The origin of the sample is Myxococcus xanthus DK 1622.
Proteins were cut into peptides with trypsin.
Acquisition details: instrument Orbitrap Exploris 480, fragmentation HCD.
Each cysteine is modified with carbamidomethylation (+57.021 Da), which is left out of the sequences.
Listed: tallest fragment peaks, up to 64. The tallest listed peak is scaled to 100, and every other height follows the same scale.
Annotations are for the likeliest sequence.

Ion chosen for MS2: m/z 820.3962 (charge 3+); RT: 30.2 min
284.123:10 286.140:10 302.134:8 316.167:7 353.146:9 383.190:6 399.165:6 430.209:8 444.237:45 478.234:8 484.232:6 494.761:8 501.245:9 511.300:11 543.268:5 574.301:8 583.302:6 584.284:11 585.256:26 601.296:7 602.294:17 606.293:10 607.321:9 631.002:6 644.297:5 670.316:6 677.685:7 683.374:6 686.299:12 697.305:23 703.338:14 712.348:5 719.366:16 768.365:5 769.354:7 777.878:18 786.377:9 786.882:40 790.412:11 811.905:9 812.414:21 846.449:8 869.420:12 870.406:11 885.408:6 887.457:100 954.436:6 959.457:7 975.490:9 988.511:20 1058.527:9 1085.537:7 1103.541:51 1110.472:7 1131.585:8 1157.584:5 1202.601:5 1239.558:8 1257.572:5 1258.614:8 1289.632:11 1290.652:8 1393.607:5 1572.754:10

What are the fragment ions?
int(PN[Deamidated]A) = 284.123, b3 = 286.140, int(SVD) = 302.134, int(PFA) = 316.167, b4 = 383.190, int(PFAN) = 430.209, y8(2+) = 444.237, y4 = 478.234, y9(2+) = 494.761, int(PFANA) = 501.245, y10-H2O(2+) = 543.268, b6 = 601.296, int(PFANAT) = 602.294, y5 = 606.293, y6 = 719.366, b8-H2O = 768.365, b8-NH3 = 769.354, y15-H2O(2+) = 777.878, b8 = 786.377, y15(2+) = 786.882, y7 = 790.412, b9-H2O = 869.420, b9-NH3 = 870.406, y8 = 887.457, y9 = 988.511, y10-H2O = 1085.537, y10 = 1103.541, y11 = 1202.601, b13-H2O = 1239.558, b13 = 1257.572, y12 = 1289.632, y15 = 1572.754

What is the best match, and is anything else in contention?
{"EGVPFANATPN[Deamidated]ASVDTPALQEMAK": "good, 95%"}

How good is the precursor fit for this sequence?
The m/z should be 820.3968 in theory, so the error is -0.7 ppm.

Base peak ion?
The ion observed at m/z 887.457 is y8. It represents the last 8 residues (PALQEMAK), charge 1+.

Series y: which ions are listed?
y4, y5, y6, y7, y8, y9, y10, y11, y12 and y15.

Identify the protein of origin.
Myo-inositol-1-phosphate synthase (MXAN_0452, Q1DF51), residues 211 to 234.